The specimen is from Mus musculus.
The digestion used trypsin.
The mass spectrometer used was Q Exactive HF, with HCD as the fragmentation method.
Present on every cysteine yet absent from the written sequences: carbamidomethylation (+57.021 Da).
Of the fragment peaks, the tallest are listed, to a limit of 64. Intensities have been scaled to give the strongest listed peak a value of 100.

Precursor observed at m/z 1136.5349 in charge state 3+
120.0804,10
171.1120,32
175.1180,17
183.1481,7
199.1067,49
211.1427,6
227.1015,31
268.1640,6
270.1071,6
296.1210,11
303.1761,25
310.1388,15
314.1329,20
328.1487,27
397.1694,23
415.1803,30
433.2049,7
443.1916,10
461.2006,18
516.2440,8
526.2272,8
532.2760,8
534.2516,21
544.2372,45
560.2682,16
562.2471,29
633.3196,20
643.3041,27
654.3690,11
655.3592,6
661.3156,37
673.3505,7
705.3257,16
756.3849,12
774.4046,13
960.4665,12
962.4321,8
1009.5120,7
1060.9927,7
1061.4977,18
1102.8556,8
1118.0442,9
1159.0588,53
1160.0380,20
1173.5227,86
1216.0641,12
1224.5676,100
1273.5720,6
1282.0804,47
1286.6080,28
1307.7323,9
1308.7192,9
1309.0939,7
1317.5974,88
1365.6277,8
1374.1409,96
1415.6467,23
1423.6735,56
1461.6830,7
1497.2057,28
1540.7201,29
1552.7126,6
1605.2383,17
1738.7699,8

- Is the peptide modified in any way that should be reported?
  Modifications to report: none.

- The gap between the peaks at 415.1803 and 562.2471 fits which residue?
  A gap of 147.0668 fits phenylalanine (F), residue mass 147.0684.

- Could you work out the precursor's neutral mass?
  3406.583 Da, the result of (m/z minus 1.00728) times 3.

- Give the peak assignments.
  {"y(1)": 175.1180, "y(2)": 303.1761, "y(5)": 705.3257, "y(7)": 962.4321, "y(9)": 1173.5227, "y(10)": 1286.6080, "y(11)": 1415.6467, "y(12)": 1552.7126, "y(13)": 1738.7699, "y(16)++": 1060.9927, "y(18)++": 1159.0588, "y(19)++": 1224.5676, "y(20)++": 1282.0804, "y(21)++": 1317.5974, "y(22)++": 1374.1409, "y(23)++": 1423.6735, "y(24)++": 1497.2057, "y(25)++": 1540.7201, "y(26)++": 1605.2383, "y(27)+++": 1102.8556, "b(2)": 199.1067, "b(3)": 328.1487, "b(4)": 415.1803, "b(5)": 562.2471, "b(6)": 661.3156, "b(7)": 774.4046, "b(9)": 960.4665, "b(18)++": 1061.4977, "b(19)++": 1118.0442, "y(19)-NH3++": 1216.0641, "y(20)-NH3++": 1273.5720, "y(21)-NH3++": 1309.0939, "y(22)-NH3++": 1365.6277, "b(3)-H2O": 310.1388, "b(4)-H2O": 397.1694, "b(5)-H2O": 544.2372, "b(6)-H2O": 643.3041, "b(7)-H2O": 756.3849, "a(2)": 171.1120, "a(5)": 534.2516, "a(6)": 633.3196, "internal LP-CO": 183.1481, "internal LP": 211.1427, "internal PE": 227.1015, "internal PES-H2O": 296.1210, "internal PES": 314.1329, "internal DMPV": 443.1916, "internal PESF": 461.2006, "internal PESFV": 560.2682, "internal PESFVL": 673.3505, "imm(F)": 120.0804}

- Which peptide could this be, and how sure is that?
  1. TPESFVLADMPVRPEWHELPNQEWSEQR: 0.99